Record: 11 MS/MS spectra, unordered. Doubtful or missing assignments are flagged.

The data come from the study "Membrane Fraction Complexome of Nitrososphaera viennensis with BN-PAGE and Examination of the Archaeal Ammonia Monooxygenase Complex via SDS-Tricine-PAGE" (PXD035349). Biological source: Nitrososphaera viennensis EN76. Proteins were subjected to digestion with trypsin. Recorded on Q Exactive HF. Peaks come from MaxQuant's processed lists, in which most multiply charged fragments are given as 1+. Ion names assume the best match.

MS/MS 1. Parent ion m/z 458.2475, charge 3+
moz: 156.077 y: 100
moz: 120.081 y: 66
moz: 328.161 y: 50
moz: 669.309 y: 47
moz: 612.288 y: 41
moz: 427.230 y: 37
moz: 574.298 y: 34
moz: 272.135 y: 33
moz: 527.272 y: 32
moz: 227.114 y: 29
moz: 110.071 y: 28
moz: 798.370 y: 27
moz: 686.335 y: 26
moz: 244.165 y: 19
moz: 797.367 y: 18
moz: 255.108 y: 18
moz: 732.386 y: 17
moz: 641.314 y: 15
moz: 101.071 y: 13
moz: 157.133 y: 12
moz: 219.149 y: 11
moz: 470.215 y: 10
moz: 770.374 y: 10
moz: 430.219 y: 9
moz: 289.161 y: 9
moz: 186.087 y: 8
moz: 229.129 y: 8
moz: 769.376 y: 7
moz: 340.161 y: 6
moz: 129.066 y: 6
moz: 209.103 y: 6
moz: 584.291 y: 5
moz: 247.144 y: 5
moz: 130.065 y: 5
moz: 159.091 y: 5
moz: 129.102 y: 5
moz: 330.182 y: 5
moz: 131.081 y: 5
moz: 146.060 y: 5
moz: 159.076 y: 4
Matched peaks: {"imm H": 110.071, "imm F": 120.081, "y1-H2O": 129.102, "a2": 131.081, "b2": 159.076, "y2": 244.165, "b6": 641.314}
Putative peptide: TGMLHTEVFIPK
Est. probability: 90%
Order not shown by the fragments: T1-G2, M3-T6, E7-I10, P11-K12

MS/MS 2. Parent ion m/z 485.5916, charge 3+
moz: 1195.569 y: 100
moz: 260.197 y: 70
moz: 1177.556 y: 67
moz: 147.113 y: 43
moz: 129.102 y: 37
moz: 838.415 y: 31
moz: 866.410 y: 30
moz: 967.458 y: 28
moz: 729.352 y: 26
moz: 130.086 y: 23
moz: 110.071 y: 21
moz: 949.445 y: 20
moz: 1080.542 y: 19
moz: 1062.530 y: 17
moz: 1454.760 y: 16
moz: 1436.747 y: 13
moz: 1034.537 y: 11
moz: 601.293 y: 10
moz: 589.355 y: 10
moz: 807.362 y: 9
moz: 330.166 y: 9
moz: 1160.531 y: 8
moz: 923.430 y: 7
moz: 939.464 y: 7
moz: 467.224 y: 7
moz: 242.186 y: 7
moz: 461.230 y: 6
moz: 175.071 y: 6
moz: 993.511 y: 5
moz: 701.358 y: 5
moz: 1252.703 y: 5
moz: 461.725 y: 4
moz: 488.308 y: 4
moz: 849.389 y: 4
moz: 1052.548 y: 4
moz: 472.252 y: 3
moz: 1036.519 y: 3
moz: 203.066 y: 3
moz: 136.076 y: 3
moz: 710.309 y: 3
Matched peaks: {"imm H": 110.071, "y1-H2O": 129.102, "y1-NH3": 130.086, "y1": 147.113, "a2": 175.071, "b2": 203.066, "y2-H2O": 242.186, "y2": 260.197, "internal TLD": 330.166, "internal HTLD": 467.224, "b4": 472.252, "y4": 488.308, "y5": 589.355, "b5": 601.293, "a6": 701.358, "b6": 729.352, "a7": 838.415, "b7-NH3": 849.389, "b7": 866.410, "a8": 939.464, "b8-H2O": 949.445, "b8": 967.458, "a9": 1052.548, "b9-H2O": 1062.530, "b9": 1080.542, "b10-H2O": 1177.556, "b10": 1195.569, "y10": 1252.703, "parent": 1454.760}
Putative peptide: DSLREQHTLDIK
Est. probability: 99%
Order not shown by the fragments: D1-S2, L3-R4

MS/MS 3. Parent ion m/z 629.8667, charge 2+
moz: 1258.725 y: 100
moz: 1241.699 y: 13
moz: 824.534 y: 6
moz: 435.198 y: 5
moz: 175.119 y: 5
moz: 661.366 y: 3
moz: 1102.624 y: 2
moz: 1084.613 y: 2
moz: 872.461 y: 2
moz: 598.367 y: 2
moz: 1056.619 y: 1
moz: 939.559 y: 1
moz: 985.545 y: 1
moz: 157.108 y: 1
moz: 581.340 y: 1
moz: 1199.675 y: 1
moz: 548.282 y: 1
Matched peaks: {"y1-H2O": 157.108, "y1": 175.119, "b3": 435.198, "b4": 548.282, "y5-NH3": 581.340, "y5": 598.367, "b5": 661.366, "y7": 824.534, "b7": 872.461, "y8": 939.559, "b8": 985.545, "a9": 1056.619, "b9": 1084.613, "y9": 1102.624, "parent": 1258.725}
Putative peptide: RYDLIPNIVR
Est. probability: 99%
Order not shown by the fragments: P6-N7

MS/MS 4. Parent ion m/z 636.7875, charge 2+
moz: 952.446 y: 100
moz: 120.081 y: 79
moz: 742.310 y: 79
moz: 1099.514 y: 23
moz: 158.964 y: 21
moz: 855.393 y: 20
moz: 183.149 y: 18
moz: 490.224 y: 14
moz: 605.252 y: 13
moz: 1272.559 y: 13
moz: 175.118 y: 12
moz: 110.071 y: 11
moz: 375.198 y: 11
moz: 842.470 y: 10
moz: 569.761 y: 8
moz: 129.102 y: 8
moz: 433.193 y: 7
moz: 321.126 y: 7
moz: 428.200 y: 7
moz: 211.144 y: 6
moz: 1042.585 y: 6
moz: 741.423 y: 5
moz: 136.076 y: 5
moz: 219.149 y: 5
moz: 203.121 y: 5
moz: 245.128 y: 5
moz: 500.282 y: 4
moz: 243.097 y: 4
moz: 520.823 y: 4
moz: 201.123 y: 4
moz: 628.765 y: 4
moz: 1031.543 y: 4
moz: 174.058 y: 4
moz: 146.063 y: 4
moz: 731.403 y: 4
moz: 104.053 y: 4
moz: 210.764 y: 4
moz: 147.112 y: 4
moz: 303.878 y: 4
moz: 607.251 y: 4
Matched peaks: {"imm M": 104.053, "imm H": 110.071, "imm F": 120.081, "a1": 146.063, "b1": 174.058, "y1": 175.118, "internal PI-CO": 183.149, "internal PI": 211.144, "internal FP": 245.128, "b2": 321.126, "y3": 375.198, "y7++": 428.200, "y4": 490.224, "y5": 605.252, "y6": 742.310, "y7": 855.393, "y8": 952.446, "y9": 1099.514, "parent": 1272.559}
Putative peptide: [Acetyl]-MFPIHDDAER
Est. probability: 99%
Order not shown by the fragments: A8-E9

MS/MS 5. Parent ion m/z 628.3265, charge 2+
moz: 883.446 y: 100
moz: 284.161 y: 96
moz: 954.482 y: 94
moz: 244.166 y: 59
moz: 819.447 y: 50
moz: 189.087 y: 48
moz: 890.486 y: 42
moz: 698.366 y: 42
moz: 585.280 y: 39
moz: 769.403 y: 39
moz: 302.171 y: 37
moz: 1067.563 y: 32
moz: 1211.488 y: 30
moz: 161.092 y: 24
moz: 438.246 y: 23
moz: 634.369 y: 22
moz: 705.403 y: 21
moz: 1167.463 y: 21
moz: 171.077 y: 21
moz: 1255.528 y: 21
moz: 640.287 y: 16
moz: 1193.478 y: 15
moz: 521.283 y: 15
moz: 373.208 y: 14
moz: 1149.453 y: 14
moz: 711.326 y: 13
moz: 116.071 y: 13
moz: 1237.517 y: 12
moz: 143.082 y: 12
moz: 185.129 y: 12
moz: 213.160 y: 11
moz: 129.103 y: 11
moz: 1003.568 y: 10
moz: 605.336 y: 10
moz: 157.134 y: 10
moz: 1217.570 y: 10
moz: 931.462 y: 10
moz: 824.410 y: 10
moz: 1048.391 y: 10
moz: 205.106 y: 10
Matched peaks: {"y1-H2O": 129.103, "internal LA-CO": 157.134, "a2": 161.092, "b2-H2O": 171.077, "internal LA": 185.129, "b2": 189.087, "y2": 244.166, "b3-H2O": 284.161, "b3": 302.171, "b4": 373.208, "y4": 438.246, "y5-CH4SO": 521.283, "y5": 585.280, "y6-CH4SO": 634.369, "y6": 698.366, "y7-CH4SO": 705.403, "y7": 769.403, "y8-CH4SO": 819.447, "y8": 883.446, "y9-CH4SO": 890.486, "y9": 954.482, "y10-CH4SO": 1003.568, "y10": 1067.563}
Putative peptide: STLANAIM[Oxidation]GHPK
Est. probability: 99%
Order not shown by the fragments: S1-T2, G9-H10, P11-K12

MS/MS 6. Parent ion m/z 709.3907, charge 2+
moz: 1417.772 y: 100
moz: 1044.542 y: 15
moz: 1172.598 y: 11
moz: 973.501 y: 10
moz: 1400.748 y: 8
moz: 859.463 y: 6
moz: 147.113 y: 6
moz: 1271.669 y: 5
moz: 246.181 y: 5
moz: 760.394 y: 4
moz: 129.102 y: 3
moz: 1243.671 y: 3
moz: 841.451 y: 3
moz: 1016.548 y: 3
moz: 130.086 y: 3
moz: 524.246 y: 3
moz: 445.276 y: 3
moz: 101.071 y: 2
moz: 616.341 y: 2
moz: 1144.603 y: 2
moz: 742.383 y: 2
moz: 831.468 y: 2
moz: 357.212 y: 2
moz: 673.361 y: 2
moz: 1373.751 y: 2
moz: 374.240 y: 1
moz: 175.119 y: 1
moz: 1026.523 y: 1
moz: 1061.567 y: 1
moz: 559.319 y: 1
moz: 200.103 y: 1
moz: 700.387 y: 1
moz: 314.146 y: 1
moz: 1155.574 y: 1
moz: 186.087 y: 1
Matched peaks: {"imm Q": 101.071, "y1-H2O": 129.102, "y1-NH3": 130.086, "y1": 147.113, "internal NA": 186.087, "internal AQ": 200.103, "y2": 246.181, "internal NAQ": 314.146, "y3-NH3": 357.212, "y3": 374.240, "y4": 445.276, "y5": 559.319, "b6": 616.341, "b7": 673.361, "parent-H2O++": 700.387, "b8-H2O": 742.383, "b8": 760.394, "a9": 831.468, "b9-H2O": 841.451, "b9": 859.463, "b10": 973.501, "a11": 1016.548, "b11-H2O": 1026.523, "b11": 1044.542, "a12": 1144.603, "b12-NH3": 1155.574, "b12": 1172.598, "y13-H2O": 1243.671, "b13": 1271.669, "parent": 1417.772}
Putative peptide: RGTTSLGSVNAQVK
Est. probability: 99%
Order not shown by the fragments: R1-L6

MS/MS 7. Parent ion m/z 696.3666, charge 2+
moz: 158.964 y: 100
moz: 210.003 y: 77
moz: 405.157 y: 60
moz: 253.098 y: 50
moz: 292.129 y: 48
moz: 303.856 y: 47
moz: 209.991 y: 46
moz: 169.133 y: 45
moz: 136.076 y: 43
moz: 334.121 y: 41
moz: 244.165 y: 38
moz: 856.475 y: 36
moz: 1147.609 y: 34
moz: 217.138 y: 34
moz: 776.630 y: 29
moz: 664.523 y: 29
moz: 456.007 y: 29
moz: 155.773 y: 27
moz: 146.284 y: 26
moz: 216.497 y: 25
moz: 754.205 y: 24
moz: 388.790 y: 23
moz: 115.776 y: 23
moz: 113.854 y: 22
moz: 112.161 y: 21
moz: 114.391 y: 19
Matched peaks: {"imm Y": 136.076, "a2": 217.138, "y2": 244.165, "y7": 856.475, "y9": 1147.609}
Putative peptide: LMYQELQELPK
Est. probability: 90%
Order not shown by the fragments: L1-M2, Y3-Q4, E5-L9, P10-K11

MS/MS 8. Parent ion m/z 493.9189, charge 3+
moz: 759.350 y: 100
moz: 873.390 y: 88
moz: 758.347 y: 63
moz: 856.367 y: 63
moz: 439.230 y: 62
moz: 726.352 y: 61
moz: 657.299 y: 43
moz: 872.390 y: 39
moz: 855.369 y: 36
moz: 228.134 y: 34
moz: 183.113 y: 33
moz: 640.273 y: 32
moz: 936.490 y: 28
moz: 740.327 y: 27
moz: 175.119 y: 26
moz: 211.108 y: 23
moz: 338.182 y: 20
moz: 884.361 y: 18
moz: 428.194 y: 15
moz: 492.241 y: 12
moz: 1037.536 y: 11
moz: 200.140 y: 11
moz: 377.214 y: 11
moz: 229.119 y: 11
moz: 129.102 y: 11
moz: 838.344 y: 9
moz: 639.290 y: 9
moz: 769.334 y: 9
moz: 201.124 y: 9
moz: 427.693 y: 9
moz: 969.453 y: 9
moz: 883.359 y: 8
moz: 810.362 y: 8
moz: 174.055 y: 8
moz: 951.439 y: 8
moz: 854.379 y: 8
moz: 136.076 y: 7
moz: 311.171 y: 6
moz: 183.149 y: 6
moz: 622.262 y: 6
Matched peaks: {"y1": 175.119, "a2": 201.124, "b2-H2O": 211.108, "b2": 229.119, "y3": 377.214, "y4": 492.241, "y6": 726.352, "y8": 936.490, "y9": 1037.536}
Putative peptide: IDDVTPIPHDTTR
Est. probability: 99%
Order not shown by the fragments: I1-D2, D3-V4, P6-I7, P8-H9

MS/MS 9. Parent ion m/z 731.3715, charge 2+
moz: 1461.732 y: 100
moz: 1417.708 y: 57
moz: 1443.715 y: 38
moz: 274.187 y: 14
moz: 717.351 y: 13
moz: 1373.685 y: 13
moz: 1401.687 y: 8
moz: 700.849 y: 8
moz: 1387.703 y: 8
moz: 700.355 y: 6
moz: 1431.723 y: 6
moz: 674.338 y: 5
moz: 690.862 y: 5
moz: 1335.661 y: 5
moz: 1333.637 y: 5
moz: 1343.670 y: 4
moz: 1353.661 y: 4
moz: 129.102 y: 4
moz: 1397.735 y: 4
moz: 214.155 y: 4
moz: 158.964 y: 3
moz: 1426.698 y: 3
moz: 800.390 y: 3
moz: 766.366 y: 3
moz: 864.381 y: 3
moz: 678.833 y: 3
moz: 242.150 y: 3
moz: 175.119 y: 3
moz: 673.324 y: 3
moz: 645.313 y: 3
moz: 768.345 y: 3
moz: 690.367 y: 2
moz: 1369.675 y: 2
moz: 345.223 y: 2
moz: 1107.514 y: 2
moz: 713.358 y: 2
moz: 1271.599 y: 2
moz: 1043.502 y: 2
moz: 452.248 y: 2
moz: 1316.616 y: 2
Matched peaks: {"y1": 175.119, "a2": 214.155, "b2": 242.150, "y2": 274.187, "b4-H2O": 452.248, "y7": 717.351, "y8-CH4SO": 800.390, "y8": 864.381, "y10": 1107.514, "parent": 1461.732}
Putative peptide: QLLDKM[Oxidation]PSSGDVR
Est. probability: 90%
Order not shown by the fragments: Q1-L2, D4-K5, P7-D11

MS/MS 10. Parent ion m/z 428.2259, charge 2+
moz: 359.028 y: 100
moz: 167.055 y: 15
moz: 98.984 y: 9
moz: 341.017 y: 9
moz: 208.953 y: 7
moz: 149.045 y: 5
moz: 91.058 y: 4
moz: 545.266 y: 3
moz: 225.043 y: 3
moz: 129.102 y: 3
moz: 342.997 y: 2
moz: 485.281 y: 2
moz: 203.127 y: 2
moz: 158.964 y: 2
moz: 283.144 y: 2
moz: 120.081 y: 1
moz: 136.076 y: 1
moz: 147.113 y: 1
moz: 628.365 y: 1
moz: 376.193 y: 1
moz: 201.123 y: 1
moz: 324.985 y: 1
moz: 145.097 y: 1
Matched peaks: -
Putative peptide: unknown

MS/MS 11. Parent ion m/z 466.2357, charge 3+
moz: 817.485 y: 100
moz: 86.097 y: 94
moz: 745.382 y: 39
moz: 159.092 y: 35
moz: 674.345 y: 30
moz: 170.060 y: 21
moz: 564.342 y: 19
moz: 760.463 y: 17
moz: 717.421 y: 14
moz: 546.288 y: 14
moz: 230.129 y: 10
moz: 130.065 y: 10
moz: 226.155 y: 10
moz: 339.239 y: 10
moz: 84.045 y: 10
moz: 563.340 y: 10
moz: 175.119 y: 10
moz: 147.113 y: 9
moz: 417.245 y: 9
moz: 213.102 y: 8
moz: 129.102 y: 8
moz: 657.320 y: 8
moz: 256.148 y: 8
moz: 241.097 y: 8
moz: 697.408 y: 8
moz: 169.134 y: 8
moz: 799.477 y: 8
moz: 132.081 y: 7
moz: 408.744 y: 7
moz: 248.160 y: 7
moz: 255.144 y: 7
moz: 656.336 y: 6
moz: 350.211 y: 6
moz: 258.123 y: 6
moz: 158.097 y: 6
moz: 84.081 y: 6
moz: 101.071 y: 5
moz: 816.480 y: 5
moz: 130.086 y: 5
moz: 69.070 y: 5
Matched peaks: -
Putative peptide: no confident match